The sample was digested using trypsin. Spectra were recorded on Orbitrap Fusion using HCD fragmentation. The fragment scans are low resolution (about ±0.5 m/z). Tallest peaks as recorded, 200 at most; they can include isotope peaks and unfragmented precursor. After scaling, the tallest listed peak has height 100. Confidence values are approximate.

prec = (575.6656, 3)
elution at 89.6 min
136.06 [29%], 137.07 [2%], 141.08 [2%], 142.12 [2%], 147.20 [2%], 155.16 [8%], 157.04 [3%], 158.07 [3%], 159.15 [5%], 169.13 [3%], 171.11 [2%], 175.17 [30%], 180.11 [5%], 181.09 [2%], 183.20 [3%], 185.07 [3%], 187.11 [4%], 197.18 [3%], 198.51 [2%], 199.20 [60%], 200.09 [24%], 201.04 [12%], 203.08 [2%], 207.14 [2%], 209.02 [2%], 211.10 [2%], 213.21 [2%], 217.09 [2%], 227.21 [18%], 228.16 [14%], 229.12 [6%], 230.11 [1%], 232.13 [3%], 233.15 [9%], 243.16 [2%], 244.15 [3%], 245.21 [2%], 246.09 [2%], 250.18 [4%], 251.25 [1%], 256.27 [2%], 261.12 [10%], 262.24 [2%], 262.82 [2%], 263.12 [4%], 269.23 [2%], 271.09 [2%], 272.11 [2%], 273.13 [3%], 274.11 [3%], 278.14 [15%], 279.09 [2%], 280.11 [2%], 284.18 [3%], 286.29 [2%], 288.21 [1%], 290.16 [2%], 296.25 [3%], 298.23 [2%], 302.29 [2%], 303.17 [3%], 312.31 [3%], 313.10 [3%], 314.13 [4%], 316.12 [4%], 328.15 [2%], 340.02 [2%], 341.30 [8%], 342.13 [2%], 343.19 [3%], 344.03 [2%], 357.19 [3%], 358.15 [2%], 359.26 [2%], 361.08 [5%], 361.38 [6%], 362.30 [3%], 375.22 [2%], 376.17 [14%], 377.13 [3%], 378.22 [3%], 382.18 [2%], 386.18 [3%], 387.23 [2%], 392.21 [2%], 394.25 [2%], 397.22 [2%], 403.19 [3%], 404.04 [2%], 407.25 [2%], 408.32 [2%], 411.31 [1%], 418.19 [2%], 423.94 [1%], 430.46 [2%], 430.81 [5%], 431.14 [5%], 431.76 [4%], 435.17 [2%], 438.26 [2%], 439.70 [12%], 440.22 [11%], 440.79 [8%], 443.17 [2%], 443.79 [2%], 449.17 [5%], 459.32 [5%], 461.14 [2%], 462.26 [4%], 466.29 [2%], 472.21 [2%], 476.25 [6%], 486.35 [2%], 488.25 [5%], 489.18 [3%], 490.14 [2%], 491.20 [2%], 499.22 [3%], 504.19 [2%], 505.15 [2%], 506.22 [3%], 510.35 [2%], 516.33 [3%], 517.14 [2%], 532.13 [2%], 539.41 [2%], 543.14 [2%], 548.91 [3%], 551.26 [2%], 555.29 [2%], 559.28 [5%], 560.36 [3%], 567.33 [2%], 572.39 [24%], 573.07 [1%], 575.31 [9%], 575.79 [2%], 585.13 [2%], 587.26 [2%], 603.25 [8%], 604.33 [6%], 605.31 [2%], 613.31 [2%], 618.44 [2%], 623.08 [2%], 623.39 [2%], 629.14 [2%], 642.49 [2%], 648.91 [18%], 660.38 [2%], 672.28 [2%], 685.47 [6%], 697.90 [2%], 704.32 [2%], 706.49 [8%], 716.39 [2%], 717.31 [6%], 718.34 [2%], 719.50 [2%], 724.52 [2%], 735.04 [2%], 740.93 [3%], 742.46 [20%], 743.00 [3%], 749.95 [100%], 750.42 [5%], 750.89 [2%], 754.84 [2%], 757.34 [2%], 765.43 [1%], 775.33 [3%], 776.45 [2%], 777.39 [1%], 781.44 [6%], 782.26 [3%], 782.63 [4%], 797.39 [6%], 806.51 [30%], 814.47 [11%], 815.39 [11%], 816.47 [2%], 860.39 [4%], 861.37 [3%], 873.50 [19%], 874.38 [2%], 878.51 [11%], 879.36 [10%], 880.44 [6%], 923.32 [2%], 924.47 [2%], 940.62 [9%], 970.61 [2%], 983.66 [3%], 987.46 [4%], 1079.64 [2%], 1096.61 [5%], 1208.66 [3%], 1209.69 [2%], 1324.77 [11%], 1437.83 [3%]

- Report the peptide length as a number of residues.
  Number of residues: 15.

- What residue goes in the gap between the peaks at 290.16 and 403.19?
  Here the gap is 113.03, a match for leucine or isoleucine (L/I) with its residue mass of 113.08.

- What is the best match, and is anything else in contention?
  ILSDAERPTLLILDR
Assignment confidence: confident, 99%
Competing matches: -

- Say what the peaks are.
  y13++ (749.95), a2+ (199.20), y14++ (806.51), y1+ (175.17), y6+ (742.46), b2+ (227.21), y11++ (648.91), y8+ (940.62), y12++ (706.49), y4+ (516.33), y3+ (403.19), b9+ (983.66), y2+ (290.16)

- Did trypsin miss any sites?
  None.